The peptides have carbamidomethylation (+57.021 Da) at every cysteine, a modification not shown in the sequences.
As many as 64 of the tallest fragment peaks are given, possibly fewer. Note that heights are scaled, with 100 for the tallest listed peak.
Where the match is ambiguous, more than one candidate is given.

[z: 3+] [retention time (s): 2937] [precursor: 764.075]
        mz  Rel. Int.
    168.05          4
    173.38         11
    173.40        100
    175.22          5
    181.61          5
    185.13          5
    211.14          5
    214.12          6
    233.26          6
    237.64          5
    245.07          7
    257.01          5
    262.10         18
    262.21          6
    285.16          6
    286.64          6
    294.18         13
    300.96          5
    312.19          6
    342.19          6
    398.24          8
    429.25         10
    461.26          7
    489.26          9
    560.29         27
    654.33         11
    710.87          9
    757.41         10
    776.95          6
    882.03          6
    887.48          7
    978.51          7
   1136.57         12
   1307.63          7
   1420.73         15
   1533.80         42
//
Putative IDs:
* AAAALASGFFDREILPITLADQ	90%
Modifications: none
Explained intensity: 37%
Bond coverage: 7 of 21
Protein match: Beta-ketoadipyl-CoA thiolase (pcaF2, A0A0D8FSY7)
Protein positions: 183-204
Protein's organism: Ferrimicrobium acidiphilum
Cleavage: one end was not made by the enzyme
Order taken from the database: A6-E13, P16-A20, D21-Q22
Explained peaks: 214.12: b3 | 245.07: y2-NH3 | 262.10: y2 | 285.16: b4 | 294.18: int. PIT-H2O | 312.19: int. PIT | 398.24: b5 | 654.33: b13++ | 710.87: b14++ | 757.41: y7 | 1307.63: b13 | 1420.73: b14 | 1533.80: b15

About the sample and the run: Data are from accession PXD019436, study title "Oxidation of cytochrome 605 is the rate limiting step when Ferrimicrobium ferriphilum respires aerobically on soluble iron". The sample was taken from Ferrimicrobium acidiphilum DSM 19497. Cells lysed in 1% SDS with sonication, reduced with TCEP, alkylated with iodoacetamide, chloroform-methanol precipitated, trypsin digested, SepPak cleaned, basic reverse phase fractionated into 12 fractions; nano C18 LC on Orbitrap Fusion, DDA HCD. Conditions of this sample: run type: fraction series; strain: DSM 19497; material: cells; fraction: basic reverse phase fraction 03. For digestion, trypsin was used. The instrument was Orbitrap Fusion, and the fragmentation method was HCD.